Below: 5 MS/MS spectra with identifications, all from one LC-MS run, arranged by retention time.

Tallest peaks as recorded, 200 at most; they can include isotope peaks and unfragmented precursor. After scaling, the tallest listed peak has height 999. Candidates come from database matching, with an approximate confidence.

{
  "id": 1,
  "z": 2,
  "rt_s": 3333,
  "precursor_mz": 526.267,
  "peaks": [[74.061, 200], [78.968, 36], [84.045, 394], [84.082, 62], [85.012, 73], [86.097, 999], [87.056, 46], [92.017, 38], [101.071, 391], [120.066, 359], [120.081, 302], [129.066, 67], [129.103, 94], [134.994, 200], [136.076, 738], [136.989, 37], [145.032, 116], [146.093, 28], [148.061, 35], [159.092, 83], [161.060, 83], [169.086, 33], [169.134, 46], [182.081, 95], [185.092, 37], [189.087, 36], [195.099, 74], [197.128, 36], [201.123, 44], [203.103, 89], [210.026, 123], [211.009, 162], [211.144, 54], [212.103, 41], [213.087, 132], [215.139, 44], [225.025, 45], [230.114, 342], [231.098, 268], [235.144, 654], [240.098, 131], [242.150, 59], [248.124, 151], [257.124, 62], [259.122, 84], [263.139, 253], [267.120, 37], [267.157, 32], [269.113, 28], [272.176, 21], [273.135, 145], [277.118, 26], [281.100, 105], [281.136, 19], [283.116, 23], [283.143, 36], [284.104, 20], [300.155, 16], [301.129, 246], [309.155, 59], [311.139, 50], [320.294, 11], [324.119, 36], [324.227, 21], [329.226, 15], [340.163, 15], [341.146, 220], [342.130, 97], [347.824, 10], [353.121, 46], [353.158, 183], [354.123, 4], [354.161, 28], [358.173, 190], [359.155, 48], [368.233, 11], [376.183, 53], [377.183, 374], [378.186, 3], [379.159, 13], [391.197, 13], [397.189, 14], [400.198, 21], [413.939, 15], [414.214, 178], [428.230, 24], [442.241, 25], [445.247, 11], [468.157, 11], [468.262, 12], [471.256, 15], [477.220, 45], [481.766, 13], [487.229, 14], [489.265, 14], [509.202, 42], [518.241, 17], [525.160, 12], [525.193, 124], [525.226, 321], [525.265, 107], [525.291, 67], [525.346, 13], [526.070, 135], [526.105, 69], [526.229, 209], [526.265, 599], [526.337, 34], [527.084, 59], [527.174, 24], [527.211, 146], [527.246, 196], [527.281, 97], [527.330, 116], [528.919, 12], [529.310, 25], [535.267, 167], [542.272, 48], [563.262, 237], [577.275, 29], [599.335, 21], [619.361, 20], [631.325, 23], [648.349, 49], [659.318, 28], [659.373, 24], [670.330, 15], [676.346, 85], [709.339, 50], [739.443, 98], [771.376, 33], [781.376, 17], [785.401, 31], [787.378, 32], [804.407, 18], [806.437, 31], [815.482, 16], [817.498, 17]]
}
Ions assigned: 74.061 = imm(T); 84.045 = imm(Q-NH3); 86.097 = imm(L/I); 87.056 = imm(N); 101.071 = imm(Q); 120.066 = y1; 136.076 = imm(Y); 159.092 = imm(W); 230.114 = y2-H2O; 231.098 = y2-NH3; 235.144 = a2; 242.150 = int(IQ); 248.124 = y2; 257.124 = int(QQ); 263.139 = b2; 273.135 = int(NW-CO); 301.129 = int(NW); 358.173 = y3-H2O; 359.155 = y3-NH3; 376.183 = y3; 377.183 = b3; 378.186 = b3 M+1; 400.198 = int(VNW); 414.214 = int(NWI); 428.230 = int(WIQ); 471.256 = y4-H2O; 489.265 = y4; 526.265 = prec++; 535.267 = a4; 542.272 = int(NWIQ); 563.262 = b4; 648.349 = a5; 659.318 = b5-NH3; 676.346 = b5; 771.376 = y6-H2O; 787.378 = b6-NH3; 804.407 = b6
Top candidate: YVNWIQQT, 95%

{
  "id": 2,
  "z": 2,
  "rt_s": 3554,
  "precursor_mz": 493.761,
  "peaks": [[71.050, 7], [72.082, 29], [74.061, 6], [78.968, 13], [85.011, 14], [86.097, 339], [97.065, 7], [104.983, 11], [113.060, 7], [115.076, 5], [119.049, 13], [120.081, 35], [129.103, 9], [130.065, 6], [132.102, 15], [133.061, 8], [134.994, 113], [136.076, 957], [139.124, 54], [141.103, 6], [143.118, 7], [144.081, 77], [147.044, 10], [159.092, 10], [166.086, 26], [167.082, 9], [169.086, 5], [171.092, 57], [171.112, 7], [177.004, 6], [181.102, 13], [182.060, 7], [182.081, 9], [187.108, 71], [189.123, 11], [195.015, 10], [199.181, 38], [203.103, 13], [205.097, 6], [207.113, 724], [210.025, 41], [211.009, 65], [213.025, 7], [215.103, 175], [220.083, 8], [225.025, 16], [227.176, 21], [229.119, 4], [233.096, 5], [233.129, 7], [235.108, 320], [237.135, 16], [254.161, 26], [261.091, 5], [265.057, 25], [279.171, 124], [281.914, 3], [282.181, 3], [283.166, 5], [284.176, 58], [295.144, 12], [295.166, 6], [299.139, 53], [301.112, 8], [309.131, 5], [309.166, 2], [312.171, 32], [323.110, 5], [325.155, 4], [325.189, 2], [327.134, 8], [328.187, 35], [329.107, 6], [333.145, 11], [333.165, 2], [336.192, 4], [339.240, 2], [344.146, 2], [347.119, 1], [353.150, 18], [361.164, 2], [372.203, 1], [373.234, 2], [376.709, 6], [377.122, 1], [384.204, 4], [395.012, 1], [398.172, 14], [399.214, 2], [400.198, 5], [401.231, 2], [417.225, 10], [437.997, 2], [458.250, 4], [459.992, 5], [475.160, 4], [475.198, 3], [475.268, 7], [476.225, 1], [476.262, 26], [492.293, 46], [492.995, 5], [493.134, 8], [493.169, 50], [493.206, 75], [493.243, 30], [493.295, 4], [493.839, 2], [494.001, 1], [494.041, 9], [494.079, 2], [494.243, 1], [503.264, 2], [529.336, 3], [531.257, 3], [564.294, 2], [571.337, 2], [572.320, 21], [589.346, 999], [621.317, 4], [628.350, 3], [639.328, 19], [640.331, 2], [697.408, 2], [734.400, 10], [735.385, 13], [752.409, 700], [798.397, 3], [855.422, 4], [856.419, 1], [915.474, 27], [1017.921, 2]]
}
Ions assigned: 86.097 = imm(L/I); 120.081 = imm(F); 132.102 = y1; 136.076 = imm(Y); 171.112 = y2-H2O; 189.123 = y2; 205.097 = int(FG); 207.113 = a2; 235.108 = b2; 254.161 = int(PR); 299.139 = int(YY-CO); 327.134 = int(YY); 336.192 = y3; 376.709 = y6++; 398.172 = b3; 401.231 = int(PRF); 417.225 = int(YPR); 458.250 = int(PRFG); 475.268 = y4-NH3; 564.294 = int(YPRF); 572.320 = y5-NH3; 589.346 = y5; 735.385 = y6-NH3; 752.409 = y6; 798.397 = b6; 855.422 = b7; 856.419 = b7 M+1; 915.474 = y7
Top candidate: AYYPRFGL, 95%

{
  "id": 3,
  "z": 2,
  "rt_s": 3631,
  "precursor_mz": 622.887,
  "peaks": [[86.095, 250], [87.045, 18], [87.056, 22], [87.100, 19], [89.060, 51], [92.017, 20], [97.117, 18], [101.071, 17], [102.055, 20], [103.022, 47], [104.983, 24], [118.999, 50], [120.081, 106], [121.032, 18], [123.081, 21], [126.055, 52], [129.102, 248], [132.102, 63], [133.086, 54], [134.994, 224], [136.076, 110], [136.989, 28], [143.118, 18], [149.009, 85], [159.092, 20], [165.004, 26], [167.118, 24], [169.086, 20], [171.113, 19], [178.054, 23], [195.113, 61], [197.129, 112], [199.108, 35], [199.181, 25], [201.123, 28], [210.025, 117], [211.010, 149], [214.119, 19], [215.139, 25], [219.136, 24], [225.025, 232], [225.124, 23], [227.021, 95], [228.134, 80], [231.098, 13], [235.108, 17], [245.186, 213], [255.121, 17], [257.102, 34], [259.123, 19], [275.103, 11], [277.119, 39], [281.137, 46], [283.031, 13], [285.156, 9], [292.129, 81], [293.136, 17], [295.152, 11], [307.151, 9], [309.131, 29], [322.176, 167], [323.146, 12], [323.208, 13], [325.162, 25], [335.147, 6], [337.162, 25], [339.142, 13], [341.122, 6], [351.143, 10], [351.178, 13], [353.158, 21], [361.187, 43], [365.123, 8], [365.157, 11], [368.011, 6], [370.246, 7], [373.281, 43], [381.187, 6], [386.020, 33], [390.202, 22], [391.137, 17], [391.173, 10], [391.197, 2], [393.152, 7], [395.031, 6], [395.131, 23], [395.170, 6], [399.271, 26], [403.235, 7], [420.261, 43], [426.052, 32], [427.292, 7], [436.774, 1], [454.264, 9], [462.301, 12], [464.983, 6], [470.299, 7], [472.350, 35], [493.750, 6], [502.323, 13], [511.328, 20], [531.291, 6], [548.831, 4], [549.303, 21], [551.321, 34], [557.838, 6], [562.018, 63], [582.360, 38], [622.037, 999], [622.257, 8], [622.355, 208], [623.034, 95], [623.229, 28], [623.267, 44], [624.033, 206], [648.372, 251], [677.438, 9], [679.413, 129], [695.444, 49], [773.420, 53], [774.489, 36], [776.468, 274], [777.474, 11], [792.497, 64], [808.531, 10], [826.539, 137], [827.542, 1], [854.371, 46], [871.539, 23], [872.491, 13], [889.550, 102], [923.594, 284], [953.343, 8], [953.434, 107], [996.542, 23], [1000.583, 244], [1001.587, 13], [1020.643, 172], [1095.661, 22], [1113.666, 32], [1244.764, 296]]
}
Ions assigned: 86.095 = imm(L/I); 101.071 = imm(Q); 102.055 = imm(E); 132.102 = y1; 197.129 = a2; 225.124 = b2; 245.186 = y2; 322.176 = b3; 323.208 = int(PPK); 373.281 = y3; 420.261 = int(PPPK); 454.264 = int(PKEV); 462.301 = y8++; 470.299 = int(EVKI); 472.350 = y4; 549.303 = int(PPPKE); 551.321 = int(PPKEV); 582.360 = int(PKEVK); 648.372 = int(PPPKEV); 679.413 = int(PPKEVK); 695.444 = int(PKEVKI); 773.420 = b7; 808.531 = y7-H2O; 826.539 = y7; 827.542 = y7 M+1; 872.491 = b8; 923.594 = y8; 1000.583 = b9; 1001.587 = b9 M+1; 1020.643 = y9; 1095.661 = b10-H2O; 1113.666 = b10; 1244.764 = prec
Top candidate: (pyro)-QIPPPKEVKIL, 95%

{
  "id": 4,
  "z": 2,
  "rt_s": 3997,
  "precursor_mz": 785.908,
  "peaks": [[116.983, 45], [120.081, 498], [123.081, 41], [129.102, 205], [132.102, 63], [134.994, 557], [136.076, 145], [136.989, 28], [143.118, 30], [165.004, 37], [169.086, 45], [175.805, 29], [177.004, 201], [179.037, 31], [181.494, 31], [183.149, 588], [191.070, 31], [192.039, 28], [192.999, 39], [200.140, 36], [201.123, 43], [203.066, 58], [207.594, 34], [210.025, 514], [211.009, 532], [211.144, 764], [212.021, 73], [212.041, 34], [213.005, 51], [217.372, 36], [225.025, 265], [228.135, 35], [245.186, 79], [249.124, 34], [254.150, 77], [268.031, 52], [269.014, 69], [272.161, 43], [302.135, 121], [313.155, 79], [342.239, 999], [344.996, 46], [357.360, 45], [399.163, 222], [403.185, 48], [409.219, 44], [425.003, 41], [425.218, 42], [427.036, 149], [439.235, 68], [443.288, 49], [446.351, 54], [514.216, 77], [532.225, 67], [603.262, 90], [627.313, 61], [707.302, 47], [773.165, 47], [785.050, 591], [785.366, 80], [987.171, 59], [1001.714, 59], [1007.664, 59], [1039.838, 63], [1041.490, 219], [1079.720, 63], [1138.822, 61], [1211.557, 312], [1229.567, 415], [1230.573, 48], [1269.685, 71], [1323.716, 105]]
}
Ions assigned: 120.081 = imm(F); 132.102 = y1; 136.076 = imm(Y); 203.066 = b2; 245.186 = y2; 302.135 = b3; 342.239 = y3; 403.185 = b4; 439.235 = int(KYF); 443.288 = y4; 514.216 = b5-H2O; 532.225 = b5; 603.262 = b6; 1041.490 = b9; 1211.557 = b11-H2O; 1229.567 = b11; 1230.573 = b11 M+1; 1269.685 = y11
Top candidate: SDVTEAKYFSTPLL, 99%

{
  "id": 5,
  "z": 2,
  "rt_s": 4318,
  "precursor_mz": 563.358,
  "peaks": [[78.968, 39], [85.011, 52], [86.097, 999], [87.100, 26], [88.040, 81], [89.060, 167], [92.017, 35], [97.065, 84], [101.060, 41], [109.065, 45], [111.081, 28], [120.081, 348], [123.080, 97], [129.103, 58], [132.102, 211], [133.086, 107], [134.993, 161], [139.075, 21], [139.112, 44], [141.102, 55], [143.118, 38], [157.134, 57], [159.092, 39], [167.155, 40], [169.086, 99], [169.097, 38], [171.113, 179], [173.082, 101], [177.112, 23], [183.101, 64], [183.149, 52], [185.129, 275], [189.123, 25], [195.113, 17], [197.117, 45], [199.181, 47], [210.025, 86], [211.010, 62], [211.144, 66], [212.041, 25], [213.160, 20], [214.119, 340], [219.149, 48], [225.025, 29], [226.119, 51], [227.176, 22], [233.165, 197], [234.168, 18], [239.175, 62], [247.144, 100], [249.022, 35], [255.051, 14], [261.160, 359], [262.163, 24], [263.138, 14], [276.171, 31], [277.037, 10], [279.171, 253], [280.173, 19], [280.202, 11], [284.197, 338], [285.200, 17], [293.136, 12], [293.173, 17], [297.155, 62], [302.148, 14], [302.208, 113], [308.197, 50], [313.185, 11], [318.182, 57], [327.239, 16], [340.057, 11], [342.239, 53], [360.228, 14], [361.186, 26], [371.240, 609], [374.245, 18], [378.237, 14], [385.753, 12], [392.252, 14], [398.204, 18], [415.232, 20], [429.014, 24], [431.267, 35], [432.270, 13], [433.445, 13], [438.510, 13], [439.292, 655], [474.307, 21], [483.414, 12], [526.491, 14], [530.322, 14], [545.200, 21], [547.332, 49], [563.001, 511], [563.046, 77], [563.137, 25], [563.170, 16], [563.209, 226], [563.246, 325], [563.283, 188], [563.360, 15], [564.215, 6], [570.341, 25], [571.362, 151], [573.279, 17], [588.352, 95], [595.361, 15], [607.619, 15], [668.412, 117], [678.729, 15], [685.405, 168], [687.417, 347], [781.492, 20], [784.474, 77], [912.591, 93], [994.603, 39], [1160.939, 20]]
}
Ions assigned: 86.097 = imm(L/I); 87.100 = imm(L/I) M+1; 120.081 = imm(F); 132.102 = y1; 214.119 = b2; 227.176 = y2-H2O; 308.197 = int(PPI); 327.239 = int(KVV); 342.239 = y3; 361.186 = b3; 439.292 = y4; 474.307 = int(VFKV); 570.341 = b5-H2O; 588.352 = b5; 687.417 = b6; 784.474 = b7; 912.591 = y8; 994.603 = b9
Top candidate: NVFKVVPPIL, 90%

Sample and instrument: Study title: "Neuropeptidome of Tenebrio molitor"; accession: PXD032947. Sampled organism(s): Tenebrio molitor. Keep in mind that nobody digested this sample with a protease before measuring it. Mass spectrometer: Q Exactive.